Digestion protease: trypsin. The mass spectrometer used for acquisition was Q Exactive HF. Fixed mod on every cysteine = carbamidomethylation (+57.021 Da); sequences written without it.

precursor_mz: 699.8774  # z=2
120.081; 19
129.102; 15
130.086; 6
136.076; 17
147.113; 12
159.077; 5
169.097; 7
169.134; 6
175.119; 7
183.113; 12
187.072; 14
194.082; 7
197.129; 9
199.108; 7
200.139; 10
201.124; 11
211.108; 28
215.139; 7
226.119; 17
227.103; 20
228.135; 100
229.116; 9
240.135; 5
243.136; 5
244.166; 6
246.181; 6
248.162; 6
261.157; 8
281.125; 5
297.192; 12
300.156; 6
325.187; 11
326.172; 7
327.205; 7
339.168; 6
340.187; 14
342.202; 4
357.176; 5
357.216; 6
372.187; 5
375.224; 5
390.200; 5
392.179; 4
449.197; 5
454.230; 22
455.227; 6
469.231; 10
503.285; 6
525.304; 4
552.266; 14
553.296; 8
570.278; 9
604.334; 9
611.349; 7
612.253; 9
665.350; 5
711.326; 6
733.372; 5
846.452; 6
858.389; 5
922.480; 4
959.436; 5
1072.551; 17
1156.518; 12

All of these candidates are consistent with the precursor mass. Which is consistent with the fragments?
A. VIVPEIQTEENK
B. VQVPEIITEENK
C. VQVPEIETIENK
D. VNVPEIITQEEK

VQVPEIETIENK (C). Count of matched b and y ions: 3 for A, 9 for B, 11 for C and 1 for D.

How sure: very high, 99%
Ion assignments: 129.102: y1-18; 130.086: y1-17; 147.113: y1; 200.139: a2; 211.108: b2-17; 228.135: b2; 261.157: y2; 325.187: internal-QVP; 326.172: internal-VPE; 327.205: b3; 339.168: internal-IEN-18; 340.187: internal-PEI; 357.176: internal-IEN; 372.187: y3-18; 390.200: y3; 454.230: internal-QVPE; 469.231: internal-PEIE; 503.285: y4; 525.304: a5; 553.296: b5; 570.278: internal-PEIET; 604.334: y5; 733.372: y6; 846.452: y7; 1072.551: y9